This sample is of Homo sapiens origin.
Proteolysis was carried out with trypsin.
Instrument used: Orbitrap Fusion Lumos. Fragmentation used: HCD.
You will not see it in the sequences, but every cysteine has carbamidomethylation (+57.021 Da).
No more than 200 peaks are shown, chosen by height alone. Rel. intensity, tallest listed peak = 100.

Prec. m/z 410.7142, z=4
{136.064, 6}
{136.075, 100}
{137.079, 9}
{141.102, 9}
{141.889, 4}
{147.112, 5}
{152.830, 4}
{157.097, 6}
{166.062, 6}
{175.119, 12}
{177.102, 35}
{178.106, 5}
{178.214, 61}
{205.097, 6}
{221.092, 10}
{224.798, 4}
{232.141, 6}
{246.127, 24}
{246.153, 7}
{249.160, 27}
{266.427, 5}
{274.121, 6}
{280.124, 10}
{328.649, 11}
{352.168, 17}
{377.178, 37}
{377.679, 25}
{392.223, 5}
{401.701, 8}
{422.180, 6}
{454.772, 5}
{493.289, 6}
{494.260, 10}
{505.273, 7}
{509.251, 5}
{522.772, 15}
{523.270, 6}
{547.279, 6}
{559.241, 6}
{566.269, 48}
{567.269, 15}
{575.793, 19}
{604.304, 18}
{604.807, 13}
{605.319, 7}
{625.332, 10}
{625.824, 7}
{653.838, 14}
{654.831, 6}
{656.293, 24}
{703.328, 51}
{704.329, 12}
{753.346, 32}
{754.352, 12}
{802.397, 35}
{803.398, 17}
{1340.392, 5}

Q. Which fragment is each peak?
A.
- 175.119: y1+
- 232.141: y2+
- 509.251: y4+
- 566.269: y5+
- 703.328: y6+
- 352.168: y6++
- 802.397: y7+
- 401.701: y7++
- 522.772: y8++
- 604.304: y9++
- 653.838: y10++
- 249.160: a2+
- 157.097: int GV
- 221.092: int YG
- 136.075: imm(Y)
- 137.079: imm(Y) M+1
- 523.270: y8++ M+1
- 567.269: y5+ M+1
- 604.807: y9++ M+1
- 704.329: y6+ M+1
- 803.398: y7+ M+1

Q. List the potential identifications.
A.
- LYGVYK[GG]VHGNYGR: 99%
Apparently also in the isolation window: GFCLPPHCSR (3+), giving b2+ 205.097, y3+ 422.180, y4+ 559.241, y5+ 656.293, y6+ 753.346